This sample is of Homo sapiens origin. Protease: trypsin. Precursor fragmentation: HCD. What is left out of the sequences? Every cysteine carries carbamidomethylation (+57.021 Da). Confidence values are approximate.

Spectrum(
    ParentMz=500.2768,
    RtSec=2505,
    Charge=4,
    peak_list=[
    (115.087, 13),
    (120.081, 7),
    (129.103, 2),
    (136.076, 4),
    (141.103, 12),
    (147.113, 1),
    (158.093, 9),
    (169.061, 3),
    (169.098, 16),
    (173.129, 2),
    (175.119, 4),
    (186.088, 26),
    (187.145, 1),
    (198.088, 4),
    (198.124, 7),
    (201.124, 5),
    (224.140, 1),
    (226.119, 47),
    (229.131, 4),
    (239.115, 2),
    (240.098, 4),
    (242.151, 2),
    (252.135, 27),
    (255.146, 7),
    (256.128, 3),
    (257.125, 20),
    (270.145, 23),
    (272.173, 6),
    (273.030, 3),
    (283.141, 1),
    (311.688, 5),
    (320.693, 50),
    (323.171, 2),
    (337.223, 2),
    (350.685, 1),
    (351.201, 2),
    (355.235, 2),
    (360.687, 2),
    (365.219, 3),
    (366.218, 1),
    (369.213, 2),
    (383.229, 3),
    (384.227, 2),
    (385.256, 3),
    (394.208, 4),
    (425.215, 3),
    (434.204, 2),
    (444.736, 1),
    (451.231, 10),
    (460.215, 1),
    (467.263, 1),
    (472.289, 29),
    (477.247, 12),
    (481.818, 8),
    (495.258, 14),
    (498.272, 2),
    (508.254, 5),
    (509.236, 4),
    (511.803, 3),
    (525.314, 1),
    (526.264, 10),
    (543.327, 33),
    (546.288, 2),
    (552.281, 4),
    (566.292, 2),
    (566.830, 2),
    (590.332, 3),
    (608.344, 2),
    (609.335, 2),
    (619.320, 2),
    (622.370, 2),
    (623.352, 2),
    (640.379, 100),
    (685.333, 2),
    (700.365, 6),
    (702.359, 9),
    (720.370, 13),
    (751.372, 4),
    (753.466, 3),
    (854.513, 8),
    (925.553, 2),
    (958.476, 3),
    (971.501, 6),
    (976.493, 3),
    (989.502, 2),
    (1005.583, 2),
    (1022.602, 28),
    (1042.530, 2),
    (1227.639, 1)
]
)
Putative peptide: NAAPATPQPQPATIPASLPR
Conf.: 99%
PTMs: none | Elemental formula: C88H144N26O27 | Source protein: Docking protein 2 (DOK2, O60496) | Protein positions: 247-266 | Species: Homo sapiens | Order taken from the database: N1-A2, P4-A5, P7-Q8, P9-Q10
Matched peaks: int AP-CO (141.103) | a2 (158.093) | b2-NH3 (169.061) | int AP (169.098) | int SL-CO (173.129) | y1 (175.119) | b2 (186.088) | int PQ-CO (198.124) | int SL (201.124) | int PQ (226.119) | a3 (229.131) | b3-H2O (239.115) | b3-NH3 (240.098) | int PAT-H2O (252.135) | y2-NH3 (255.146) | int PAS (256.128) | b3 (257.125) | int PAT (270.145) | y2 (272.173) | y6-H2O^2+ (311.688) | y6^2+ (320.693) | int PQP (323.171) | int IPAS (369.213) | int PATI (383.229) | y3 (385.256) | int PQPA (394.208) | b5 (425.215) | int PQPQ (451.231) | y4 (472.289) | int PATPQ (495.258) | b6-H2O (508.254) | b6-NH3 (509.236) | y10^2+ (511.803) | y5-H2O (525.314) | b6 (526.264) | y5 (543.327) | y11-H2O^2+ (566.830) | int PQPATI (608.344) | int PQPQPA (619.320) | y6-H2O (622.370) | y6-NH3 (623.352) | y6 (640.379) | b8 (751.372) | y7 (753.466) | y8 (854.513) | y9 (925.553) | b10-H2O (958.476) | b10 (976.493) | y10-NH3 (1005.583) | y10 (1022.602)